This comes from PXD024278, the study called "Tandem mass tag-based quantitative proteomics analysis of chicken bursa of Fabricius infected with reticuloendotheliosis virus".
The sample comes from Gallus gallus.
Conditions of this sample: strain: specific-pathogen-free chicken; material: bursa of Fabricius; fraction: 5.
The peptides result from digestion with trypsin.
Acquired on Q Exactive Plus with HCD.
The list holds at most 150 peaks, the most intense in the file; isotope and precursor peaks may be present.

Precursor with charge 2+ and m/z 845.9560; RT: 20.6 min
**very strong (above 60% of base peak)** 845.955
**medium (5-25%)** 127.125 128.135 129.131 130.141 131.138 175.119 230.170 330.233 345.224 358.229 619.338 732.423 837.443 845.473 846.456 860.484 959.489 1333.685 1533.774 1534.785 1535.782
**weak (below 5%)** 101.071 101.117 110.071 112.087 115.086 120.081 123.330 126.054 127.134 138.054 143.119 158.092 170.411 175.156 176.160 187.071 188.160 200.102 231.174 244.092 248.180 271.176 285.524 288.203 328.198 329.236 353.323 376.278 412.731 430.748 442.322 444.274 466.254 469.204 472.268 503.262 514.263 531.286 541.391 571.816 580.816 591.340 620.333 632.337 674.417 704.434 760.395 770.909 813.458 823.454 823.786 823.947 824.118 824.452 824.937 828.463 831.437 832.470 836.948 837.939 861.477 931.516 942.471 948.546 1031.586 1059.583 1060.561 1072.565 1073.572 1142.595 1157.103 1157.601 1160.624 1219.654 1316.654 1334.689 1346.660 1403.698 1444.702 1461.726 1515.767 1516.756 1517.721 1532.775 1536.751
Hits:
  (+229.16)-QNFLQAQTGEGLR 0.99
Formula: C70[13C]4H120N21[15N]O23
Explained intensity: 78%
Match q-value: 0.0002
From protein: Tyrosine-protein phosphatase non-receptor type 23 (PTPN23, A0A8V1ADX0)
Position in protein: 1223-1235
Order not fixed by the main ion series: G9-E10
Explained peaks: 101.071 -> imm Q; 112.087 -> imm R-17; 120.081 -> imm F; 127.125 -> tag reporter; 127.134 -> tag reporter; 128.135 -> tag reporter; 129.131 -> tag reporter; 130.141 -> tag reporter; 131.138 -> tag reporter; 158.092 -> y1-17; 175.119 -> y1; 187.071 -> internal GE; 200.102 -> internal QA; 230.170 -> tag ion; 231.174 -> tag ion 13C; 244.092 -> internal GEG; 271.176 -> y2-17; 288.203 -> y2; 328.198 -> y3-17; 330.233 -> a1; 345.224 -> y3; 358.229 -> b1; 444.274 -> a2; 472.268 -> b2; 503.262 -> internal NFLQ; 514.263 -> y5-17; 531.286 -> y5; 591.340 -> a3; 619.338 -> b3; 632.337 -> y6; 732.423 -> b4; 760.395 -> y7; 831.437 -> y8; 836.948 -> p-18^2; 837.443 -> p-17^2; 837.939 -> p-17^2 13C; 845.955 -> p^2; 846.456 -> p^2 13C; 860.484 -> b5; 931.516 -> b6; 942.471 -> y9-17; 959.489 -> y9; 1031.586 -> a7; 1059.583 -> b7; 1072.565 -> y10; 1073.572 -> y10 13C; 1160.624 -> b8; 1219.654 -> y11; 1316.654 -> y12-17; 1333.685 -> y12; 1334.689 -> y12 13C; 1403.698 -> b11